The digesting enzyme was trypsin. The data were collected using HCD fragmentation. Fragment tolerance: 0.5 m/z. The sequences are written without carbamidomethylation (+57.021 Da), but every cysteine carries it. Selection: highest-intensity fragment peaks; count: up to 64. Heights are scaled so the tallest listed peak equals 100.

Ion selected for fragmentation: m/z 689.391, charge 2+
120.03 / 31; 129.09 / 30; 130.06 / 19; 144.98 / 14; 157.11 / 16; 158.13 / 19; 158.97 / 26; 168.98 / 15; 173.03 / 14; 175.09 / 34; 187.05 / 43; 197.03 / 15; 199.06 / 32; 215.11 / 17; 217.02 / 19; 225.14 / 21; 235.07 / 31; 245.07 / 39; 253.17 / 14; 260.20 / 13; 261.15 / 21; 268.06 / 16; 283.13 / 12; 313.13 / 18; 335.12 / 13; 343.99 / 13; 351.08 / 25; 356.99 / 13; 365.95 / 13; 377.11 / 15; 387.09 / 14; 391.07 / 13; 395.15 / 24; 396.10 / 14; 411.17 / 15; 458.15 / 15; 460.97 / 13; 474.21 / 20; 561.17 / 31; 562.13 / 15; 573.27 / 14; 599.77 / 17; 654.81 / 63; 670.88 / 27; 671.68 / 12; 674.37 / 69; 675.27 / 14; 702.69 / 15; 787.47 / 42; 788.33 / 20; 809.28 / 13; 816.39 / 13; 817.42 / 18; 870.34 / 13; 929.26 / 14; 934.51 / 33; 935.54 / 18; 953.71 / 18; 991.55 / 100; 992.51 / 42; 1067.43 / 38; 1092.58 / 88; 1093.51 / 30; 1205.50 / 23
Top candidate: ATITGFILSALDR [99%]
Mods: none
Formula: C62H104N16O19
Calculated mass: 1376.7664 Da
Bonds covered: 9 of 12
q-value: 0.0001
Explained peaks:
120.03 / 31 F immonium; 129.09 / 30 unassigned; 130.06 / 19 unassigned; 144.98 / 14 a2; 157.11 / 16 y1-H2O; 158.13 / 19 unassigned; 158.97 / 26 unassigned; 168.98 / 15 unassigned; 173.03 / 14 b2; 175.09 / 34 y1; 187.05 / 43 unassigned; 197.03 / 15 unassigned; 199.06 / 32 unassigned; 215.11 / 17 unassigned; 217.02 / 19 unassigned; 225.14 / 21 unassigned; 235.07 / 31 unassigned; 245.07 / 39 unassigned; 253.17 / 14 unassigned; 260.20 / 13 unassigned; 261.15 / 21 unassigned; 268.06 / 16 b3-H2O; 283.13 / 12 unassigned; 313.13 / 18 unassigned; 335.12 / 13 unassigned; 343.99 / 13 unassigned; 351.08 / 25 unassigned; 356.99 / 13 unassigned; 365.95 / 13 unassigned; 377.11 / 15 unassigned; 387.09 / 14 b4; 391.07 / 13 unassigned; 395.15 / 24 unassigned; 396.10 / 14 unassigned; 411.17 / 15 unassigned; 458.15 / 15 unassigned; 460.97 / 13 unassigned; 474.21 / 20 y4; 561.17 / 31 y5; 562.13 / 15 y5 iso1; 573.27 / 14 b6-H2O; 599.77 / 17 unassigned; 654.81 / 63 unassigned; 670.88 / 27 unassigned; 671.68 / 12 unassigned; 674.37 / 69 y6; 675.27 / 14 y6 iso1; 702.69 / 15 unassigned; 787.47 / 42 y7; 788.33 / 20 y7 iso1; 809.28 / 13 unassigned; 816.39 / 13 unassigned; 817.42 / 18 b8; 870.34 / 13 unassigned; 929.26 / 14 unassigned; 934.51 / 33 y8; 935.54 / 18 y8 iso1; 953.71 / 18 unassigned; 991.55 / 100 y9; 992.51 / 42 y9 iso1; 1067.43 / 38 unassigned; 1092.58 / 88 y10; 1093.51 / 30 y10 iso1; 1205.50 / 23 unassigned